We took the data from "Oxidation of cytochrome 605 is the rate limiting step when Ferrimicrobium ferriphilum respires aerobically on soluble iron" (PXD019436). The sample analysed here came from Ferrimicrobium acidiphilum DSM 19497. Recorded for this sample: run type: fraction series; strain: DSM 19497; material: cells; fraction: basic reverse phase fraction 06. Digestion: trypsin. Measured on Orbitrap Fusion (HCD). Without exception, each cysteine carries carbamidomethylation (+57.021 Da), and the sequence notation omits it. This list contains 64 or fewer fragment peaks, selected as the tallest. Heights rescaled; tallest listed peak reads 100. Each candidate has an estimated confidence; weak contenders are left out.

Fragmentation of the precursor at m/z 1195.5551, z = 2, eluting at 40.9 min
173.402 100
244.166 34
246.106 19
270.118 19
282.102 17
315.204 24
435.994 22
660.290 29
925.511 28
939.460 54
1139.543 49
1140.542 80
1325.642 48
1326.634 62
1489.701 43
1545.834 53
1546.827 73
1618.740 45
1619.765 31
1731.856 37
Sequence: SALDASDIEYSVAEGEGAFYAPK
Probability: 0.90
Modifications: none | Backbone bonds with an ion: 6 of 22 | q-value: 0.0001 | Source protein: Threonine--tRNA ligase (thrZ, A0A0D8FXE8) | Position in protein: 444-466 | Organism: Ferrimicrobium acidiphilum | Neutral mass: 2389.096 Da | Order not shown by the fragments: S1-D7, I8-Y10, S11-V12, A13-E14, G15-Y20, P22-K23
Peak annotations: 244.166 [y2] | 315.204 [y3] | 660.290 [b7] | 939.460 [y9] | 1139.543 [y11] | 1325.642 [y13]